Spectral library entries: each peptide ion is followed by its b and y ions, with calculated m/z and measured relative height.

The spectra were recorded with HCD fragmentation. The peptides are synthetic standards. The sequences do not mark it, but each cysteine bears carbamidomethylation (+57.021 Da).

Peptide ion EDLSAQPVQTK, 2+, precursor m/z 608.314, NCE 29
mass=147.113;height=0.08 y1
mass=245.077;height=0.33 b2
mass=248.160;height=0.07 y2
mass=358.161;height=0.08 b3
mass=376.219;height=0.10 y3
mass=445.193;height=0.04 b4
mass=475.287;height=0.03 y4
mass=486.280;height=0.03 y9 2+
mass=516.230;height=0.03 b5
mass=572.340;height=1.00 y5
mass=644.289;height=0.03 b6
mass=700.399;height=0.15 y6
mass=741.341;height=0.02 b7
mass=771.436;height=0.33 y7
mass=858.468;height=0.57 y8
mass=971.552;height=0.13 y9

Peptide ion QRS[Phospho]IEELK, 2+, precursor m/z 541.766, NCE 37
mass=147.113;height=1.00 y1
mass=260.197;height=0.80 y2
mass=285.167;height=0.12 b2
mass=347.650;height=0.04 b5 2+
mass=389.239;height=0.10 y3
mass=412.171;height=0.02 b6 2+
mass=452.165;height=0.02 b3
mass=518.282;height=0.09 y4
mass=631.366;height=0.05 y5
mass=694.292;height=0.05 b5
mass=798.365;height=0.01 y6
mass=823.335;height=0.06 b6
mass=936.419;height=0.03 b7

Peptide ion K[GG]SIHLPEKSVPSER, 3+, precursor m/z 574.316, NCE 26
mass=175.119;height=0.07 y1
mass=244.627;height=0.05 y4 2+
mass=290.664;height=0.04 b4 2+
mass=330.177;height=0.04 b2
mass=347.206;height=0.03 b5 2+
mass=401.725;height=0.10 y7 2+
mass=443.261;height=0.07 b3
mass=460.253;height=0.09 b7 2+
mass=488.246;height=1.00 y4
mass=514.772;height=0.49 y9 2+
mass=524.301;height=0.20 b8 2+
mass=567.817;height=0.28 b9 2+
mass=571.314;height=0.14 y10 2+
mass=580.320;height=0.13 b4
mass=587.315;height=0.16 y5
mass=617.351;height=0.48 b10 2+
mass=639.844;height=0.13 y11 2+
mass=674.347;height=0.51 y6
mass=693.404;height=0.35 b5
mass=696.386;height=0.23 y12 2+
mass=739.902;height=0.19 y13 2+
mass=773.915;height=0.07 b13 2+
mass=802.442;height=0.09 y7
mass=919.500;height=0.20 b7
mass=931.484;height=0.04 y8
mass=1028.537;height=0.13 y9

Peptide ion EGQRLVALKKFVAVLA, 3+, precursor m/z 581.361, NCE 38
mass=203.139;height=1.00 y2
mass=292.661;height=0.04 b5 2+
mass=302.207;height=0.02 y3
mass=315.130;height=0.01 b3
mass=342.195;height=0.05 b6 2+
mass=377.714;height=0.04 b7 2+
mass=471.231;height=0.18 b4
mass=498.303;height=0.04 b9 2+
mass=562.351;height=0.23 b10 2+
mass=584.315;height=0.24 b5
mass=635.885;height=0.28 b11 2+
mass=683.383;height=0.41 b6
mass=685.419;height=0.43 b12 2+
mass=720.938;height=0.84 b13 2+
mass=747.476;height=0.04 y7
mass=754.421;height=0.51 b7
mass=770.472;height=0.78 b14 2+
mass=867.505;height=0.62 b8
mass=995.600;height=0.38 b9
mass=1123.695;height=0.11 b10
mass=1270.763;height=0.03 b11
mass=1369.831;height=0.02 b12

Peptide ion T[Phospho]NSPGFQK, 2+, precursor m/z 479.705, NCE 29
mass=147.113;height=0.29 y1
mass=240.134;height=0.06 y4 2+
mass=275.171;height=0.11 y2
mass=288.661;height=0.13 y5 2+
mass=296.064;height=0.03 b2
mass=332.177;height=0.09 y6 2+
mass=479.261;height=0.28 y4
mass=576.314;height=1.00 y5
mass=663.346;height=0.22 y6
mass=777.389;height=0.09 y7

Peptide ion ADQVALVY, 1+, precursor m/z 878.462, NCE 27
mass=182.081;height=0.02 y1
mass=187.071;height=0.04 b2
mass=281.150;height=0.07 y2
mass=315.130;height=0.52 b3
mass=394.234;height=0.02 y3
mass=414.198;height=0.54 b4
mass=465.271;height=0.02 y4
mass=485.235;height=0.79 b5
mass=598.320;height=1.00 b6
mass=697.388;height=0.33 b7